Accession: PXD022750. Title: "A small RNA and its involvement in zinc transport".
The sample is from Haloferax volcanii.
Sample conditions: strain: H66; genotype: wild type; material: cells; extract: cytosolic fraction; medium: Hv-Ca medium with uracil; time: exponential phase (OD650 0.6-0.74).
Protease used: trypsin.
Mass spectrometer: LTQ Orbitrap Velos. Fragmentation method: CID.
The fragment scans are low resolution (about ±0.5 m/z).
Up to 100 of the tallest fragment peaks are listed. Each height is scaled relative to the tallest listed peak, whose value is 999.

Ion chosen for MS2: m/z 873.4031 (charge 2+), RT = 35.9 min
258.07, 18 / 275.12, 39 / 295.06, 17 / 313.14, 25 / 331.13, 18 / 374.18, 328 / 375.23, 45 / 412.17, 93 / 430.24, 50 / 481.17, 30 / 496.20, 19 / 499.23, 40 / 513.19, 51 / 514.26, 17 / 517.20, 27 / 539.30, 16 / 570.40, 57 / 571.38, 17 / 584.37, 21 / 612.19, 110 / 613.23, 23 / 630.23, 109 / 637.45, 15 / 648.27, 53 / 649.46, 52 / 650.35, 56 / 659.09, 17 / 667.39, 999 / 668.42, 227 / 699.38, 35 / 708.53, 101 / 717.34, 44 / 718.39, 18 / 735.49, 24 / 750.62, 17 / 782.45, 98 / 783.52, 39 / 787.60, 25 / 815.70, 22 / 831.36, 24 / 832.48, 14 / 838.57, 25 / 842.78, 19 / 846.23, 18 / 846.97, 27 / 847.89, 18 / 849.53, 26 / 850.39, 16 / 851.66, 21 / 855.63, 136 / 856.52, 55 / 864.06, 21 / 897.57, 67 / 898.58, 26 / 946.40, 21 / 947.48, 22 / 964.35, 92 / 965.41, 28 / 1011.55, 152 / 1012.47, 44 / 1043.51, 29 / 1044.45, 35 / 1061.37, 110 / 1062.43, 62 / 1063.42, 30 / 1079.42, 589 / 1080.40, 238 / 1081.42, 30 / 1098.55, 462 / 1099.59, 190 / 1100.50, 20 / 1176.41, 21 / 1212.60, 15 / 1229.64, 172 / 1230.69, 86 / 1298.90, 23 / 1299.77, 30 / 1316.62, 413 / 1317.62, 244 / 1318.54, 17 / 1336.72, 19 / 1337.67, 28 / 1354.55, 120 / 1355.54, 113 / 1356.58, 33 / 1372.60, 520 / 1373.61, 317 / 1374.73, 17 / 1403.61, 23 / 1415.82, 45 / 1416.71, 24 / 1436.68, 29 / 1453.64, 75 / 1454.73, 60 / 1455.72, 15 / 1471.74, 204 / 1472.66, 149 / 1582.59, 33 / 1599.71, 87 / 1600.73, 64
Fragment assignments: 275.12 [y2], 313.14 [b4-H2O], 331.13 [b4], 374.18 [y3], 375.23 [y3+i], 412.17 [b5-H2O], 430.24 [b5], 499.23 [b6-H2O], 517.20 [b6], 570.40 [y5], 571.38 [y5+i], 630.23 [b7-H2O], 648.27 [b7], 667.39 [y6], 668.42 [y6+i], 708.53 [y13²⁺], 717.34 [b8-H2O], 718.39 [b8-H2O+i], 782.45 [y7], 783.52 [y7+i], 831.36 [b9-H2O], 832.48 [b9-H2O+i], 897.57 [y8], 898.58 [y8+i], 946.40 [b10-H2O], 947.48 [b10-NH3], 964.35 [b10], 965.41 [b10+i], 1011.55 [y9], 1012.47 [y9+i], 1061.37 [b11-H2O], 1079.42 [b11], 1080.40 [b11+i], 1098.55 [y10], 1099.59 [y10+i], 1176.41 [b12], 1229.64 [y11], 1230.69 [y11+i], 1316.62 [y12], 1317.62 [y12+i], 1354.55 [b14-H2O], 1372.60 [b14], 1373.61 [b14+i], 1415.82 [y13], 1416.71 [y13+i], 1453.64 [b15-H2O], 1471.74 [b15], 1472.66 [b15+i], 1582.59 [b16-NH3], 1599.71 [b16], 1600.73 [b16+i]
What it could be:
* DGGTVSMSNDDPPVVQK (prob. 99%)
PTMs: none
Elemental formula: C71H116N20O29S
Precursor mass error: -1.2 ppm
Bond coverage: 12 of 16
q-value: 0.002
Measured neutral mass: 1744.792 Da
Cleavage: one end was not made by the enzyme
Order taken from the database: D1-T4, P13-V14